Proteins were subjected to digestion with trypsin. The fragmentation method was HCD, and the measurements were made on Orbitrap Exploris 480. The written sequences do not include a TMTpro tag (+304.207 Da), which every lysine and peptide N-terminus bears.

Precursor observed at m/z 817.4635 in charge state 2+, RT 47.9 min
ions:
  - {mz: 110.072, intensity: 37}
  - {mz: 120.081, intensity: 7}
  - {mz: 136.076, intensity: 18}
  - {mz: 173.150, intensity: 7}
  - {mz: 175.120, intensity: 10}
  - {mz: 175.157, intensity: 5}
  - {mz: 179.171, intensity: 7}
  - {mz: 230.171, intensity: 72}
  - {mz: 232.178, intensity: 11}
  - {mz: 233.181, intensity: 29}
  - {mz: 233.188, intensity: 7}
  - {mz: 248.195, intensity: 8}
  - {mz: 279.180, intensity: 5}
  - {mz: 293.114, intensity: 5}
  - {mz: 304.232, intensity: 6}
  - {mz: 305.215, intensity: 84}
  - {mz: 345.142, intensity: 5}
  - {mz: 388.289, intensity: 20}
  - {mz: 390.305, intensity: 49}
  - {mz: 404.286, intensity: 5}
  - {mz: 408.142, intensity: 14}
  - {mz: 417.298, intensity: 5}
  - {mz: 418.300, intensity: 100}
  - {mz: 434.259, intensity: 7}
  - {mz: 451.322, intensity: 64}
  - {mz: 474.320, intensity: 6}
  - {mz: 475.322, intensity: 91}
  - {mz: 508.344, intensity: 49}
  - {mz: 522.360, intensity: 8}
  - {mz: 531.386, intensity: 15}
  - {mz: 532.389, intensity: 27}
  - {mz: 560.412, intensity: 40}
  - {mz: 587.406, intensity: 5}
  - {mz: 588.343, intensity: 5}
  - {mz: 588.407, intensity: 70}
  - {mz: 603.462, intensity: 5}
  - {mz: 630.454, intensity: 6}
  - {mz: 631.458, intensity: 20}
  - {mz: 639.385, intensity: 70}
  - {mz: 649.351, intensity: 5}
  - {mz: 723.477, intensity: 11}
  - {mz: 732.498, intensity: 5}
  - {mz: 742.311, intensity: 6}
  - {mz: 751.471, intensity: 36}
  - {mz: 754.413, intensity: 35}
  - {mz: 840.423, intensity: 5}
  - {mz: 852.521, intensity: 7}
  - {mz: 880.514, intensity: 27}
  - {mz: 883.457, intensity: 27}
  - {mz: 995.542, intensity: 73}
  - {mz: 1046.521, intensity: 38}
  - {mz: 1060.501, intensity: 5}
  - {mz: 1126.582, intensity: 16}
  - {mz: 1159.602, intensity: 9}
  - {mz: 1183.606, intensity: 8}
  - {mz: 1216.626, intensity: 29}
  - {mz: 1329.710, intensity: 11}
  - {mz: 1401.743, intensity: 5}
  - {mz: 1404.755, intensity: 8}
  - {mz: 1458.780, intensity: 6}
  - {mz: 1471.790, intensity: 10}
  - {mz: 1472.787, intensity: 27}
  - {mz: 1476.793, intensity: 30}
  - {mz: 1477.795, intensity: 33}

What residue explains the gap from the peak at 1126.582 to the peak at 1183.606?
The residue mass of glycine (G) is 57.021, which matches the gap of 57.024.

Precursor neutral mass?
With 1.00728 as the proton mass, (m/z − 1.00728) × 2 = 1632.912 Da.

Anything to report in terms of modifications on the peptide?
Negative.

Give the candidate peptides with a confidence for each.
  LGIYEDMGK [firm]

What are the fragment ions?
418.30: b1+, 475.32: b2+, 305.22: cleaved tag, 995.54: b6+, 639.39: y3+, 588.41: b3+, 451.32: y1+, 390.31: a1+, 508.34: y2+, 560.41: a3+, 1046.52: y6+, 751.47: b4+, 754.41: y4+, 1216.63: y8+, 883.46: y5+, 880.51: b5+, 136.08: imm Y, 1126.58: b7+, 408.14: int YED, 723.48: a4+, 1159.60: y7+, 1183.61: b8+, 852.52: a5+, 293.11: int YE

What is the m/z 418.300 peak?
Identity of m/z 418.300: b1+ - the first residue (L), charge 1+.

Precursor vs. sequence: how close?
Theoretical m/z 817.4594; mass error +5.0 ppm.

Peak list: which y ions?
y1, y2, y3, y4, y5, y6, y7 and y8.

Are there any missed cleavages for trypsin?
It has none.